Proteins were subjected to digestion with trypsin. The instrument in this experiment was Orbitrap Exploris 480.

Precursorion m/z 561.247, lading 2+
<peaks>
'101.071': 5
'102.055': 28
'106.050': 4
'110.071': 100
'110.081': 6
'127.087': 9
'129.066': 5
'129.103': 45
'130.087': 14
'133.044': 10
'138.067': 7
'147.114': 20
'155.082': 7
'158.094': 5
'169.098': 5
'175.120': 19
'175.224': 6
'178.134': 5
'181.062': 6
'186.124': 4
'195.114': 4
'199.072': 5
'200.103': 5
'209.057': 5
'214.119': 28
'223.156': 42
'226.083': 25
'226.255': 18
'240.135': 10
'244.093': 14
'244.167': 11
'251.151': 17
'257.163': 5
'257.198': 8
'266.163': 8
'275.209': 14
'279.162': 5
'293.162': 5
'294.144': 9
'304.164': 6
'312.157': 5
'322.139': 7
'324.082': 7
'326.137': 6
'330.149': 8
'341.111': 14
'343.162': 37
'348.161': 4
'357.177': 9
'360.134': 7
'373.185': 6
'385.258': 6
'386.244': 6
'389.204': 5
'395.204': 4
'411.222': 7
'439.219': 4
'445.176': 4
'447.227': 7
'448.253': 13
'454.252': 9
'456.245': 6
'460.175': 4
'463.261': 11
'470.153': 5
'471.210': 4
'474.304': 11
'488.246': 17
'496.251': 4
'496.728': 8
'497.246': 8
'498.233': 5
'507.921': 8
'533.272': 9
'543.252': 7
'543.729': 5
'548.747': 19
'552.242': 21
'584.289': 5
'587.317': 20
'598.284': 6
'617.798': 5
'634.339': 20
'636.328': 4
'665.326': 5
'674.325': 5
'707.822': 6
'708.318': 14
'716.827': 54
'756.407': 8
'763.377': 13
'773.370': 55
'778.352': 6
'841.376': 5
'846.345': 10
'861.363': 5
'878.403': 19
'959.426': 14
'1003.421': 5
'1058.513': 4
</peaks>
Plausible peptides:
- ENDEC[+57.0215]AQKK [high]
PTMs: carbamidomethylation on C5
Explained intensity: 27%
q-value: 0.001
Measured neutral mass: 1120.479 Da
Specificity: one end was not made by the enzyme
Peaks accounted for: 101.071 -> imm. Q, 102.055 -> a1, 129.103 -> y1-H2O, 130.087 -> y1-NH3, 133.044 -> imm. C(cam), 147.114 -> y1, 226.083 -> b2-H2O, 244.093 -> b2, 257.198 -> y2-H2O, 275.209 -> y2, 341.111 -> b3-H2O, 360.134 -> int C[+57.0215]AQ, 373.185 -> y6-H2O++, 385.258 -> y3-H2O, 386.244 -> y3-NH3, 470.153 -> b4-H2O, 474.304 -> y4, 496.728 -> y8++, 552.242 -> precursor-H2O++, 634.339 -> y5, 763.377 -> y6, 878.403 -> y7